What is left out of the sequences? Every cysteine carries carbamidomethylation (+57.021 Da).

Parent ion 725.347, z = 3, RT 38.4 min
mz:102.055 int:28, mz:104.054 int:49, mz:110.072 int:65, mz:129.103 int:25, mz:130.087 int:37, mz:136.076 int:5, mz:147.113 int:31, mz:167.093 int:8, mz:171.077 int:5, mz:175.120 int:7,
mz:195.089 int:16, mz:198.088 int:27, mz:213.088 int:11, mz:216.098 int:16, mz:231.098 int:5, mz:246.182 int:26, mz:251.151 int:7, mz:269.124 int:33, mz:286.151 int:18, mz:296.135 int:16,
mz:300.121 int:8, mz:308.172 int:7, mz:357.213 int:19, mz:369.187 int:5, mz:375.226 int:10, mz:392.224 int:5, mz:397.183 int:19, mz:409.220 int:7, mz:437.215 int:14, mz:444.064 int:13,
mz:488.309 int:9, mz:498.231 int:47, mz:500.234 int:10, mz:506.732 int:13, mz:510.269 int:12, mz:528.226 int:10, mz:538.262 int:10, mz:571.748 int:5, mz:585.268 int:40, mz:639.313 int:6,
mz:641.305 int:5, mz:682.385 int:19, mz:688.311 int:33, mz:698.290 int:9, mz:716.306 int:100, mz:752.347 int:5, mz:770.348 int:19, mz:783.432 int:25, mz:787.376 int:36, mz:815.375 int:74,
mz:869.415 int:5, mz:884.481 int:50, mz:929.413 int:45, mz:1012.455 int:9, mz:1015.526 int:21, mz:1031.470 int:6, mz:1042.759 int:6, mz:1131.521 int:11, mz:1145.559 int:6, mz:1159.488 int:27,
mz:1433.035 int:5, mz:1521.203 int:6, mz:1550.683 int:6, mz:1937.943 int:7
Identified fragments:
147.113: y1
246.182: y2
375.226: y3
488.309: y4
682.385: y6
783.432: y7
392.224: y7²⁺
884.481: y8
1015.526: y9
286.151: b2
498.231: b4
585.268: b5
716.306: b6
815.375: b7
929.413: b8
1159.488: b10
129.103: y1-H2O
130.087: y1-NH3
357.213: y3-H2O
269.124: b2-NH3
698.290: b6-H2O
1012.455: b9-H2O
506.732: b9-H2O²⁺
571.748: b10-NH3²⁺
102.055: a1
688.311: a6
787.376: a7
167.093: int(GH-CO)
195.089: int(GH)
198.088: int(NT-H2O)
213.088: int(PD)
216.098: int(NT)
231.098: int(TE)
251.151: int(HI)
296.135: int(TGH)
300.121: int(PDS)
308.172: int(GHI)
369.187: int(RPD)
397.183: int(TTGH)
409.220: int(TGHI)
437.215: int(GHIE)
104.054: imm(M)
110.072: imm(H)
Top candidate: ERPDSMVNTEMTTGHIEVK
Assignment confidence: 0.99
Could also be: none close
Modifications: none | Matched intensity: 86% | Backbone bonds with an ion: 14 of 18 | Precursor neutral mass: 2173.019 Da | Stretches of unproven order: E1-R2, P3-D4, T9-E10, G14-H15

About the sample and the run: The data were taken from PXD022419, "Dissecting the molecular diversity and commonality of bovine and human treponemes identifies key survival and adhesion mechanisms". Enzyme: trypsin. What were the spectra measured on? Q Exactive.